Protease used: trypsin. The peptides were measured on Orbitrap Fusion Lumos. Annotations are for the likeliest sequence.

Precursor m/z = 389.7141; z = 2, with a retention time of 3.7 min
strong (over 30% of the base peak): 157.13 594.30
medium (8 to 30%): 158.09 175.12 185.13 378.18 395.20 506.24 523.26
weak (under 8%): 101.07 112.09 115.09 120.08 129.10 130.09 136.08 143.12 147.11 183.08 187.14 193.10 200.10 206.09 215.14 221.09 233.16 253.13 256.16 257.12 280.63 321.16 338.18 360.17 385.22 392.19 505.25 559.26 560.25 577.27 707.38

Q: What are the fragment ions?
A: 175.12: y1 +R | 338.18: y2 +Y | 395.20: y3 +G | 523.26: y4 +Q | 594.30: y5 +A | 707.38: y6 +L | 185.13: b2 +AL | 256.16: b3 +A | 158.09: y1-NH3 | 321.16: y2-NH3 | 378.18: y3-NH3 | 505.25: y4-H2O | 506.24: y4-NH3 | 577.27: y5-NH3 | 157.13: a2 | 193.10: internal-GY-CO | 200.10: internal-AQ | 221.09: internal-GY | 257.12: internal-AQG | 101.07: imm(Q) | 112.09: imm(R-NH3) | 136.08: imm(Y)

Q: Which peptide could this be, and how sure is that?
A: ALAQGYR (99%)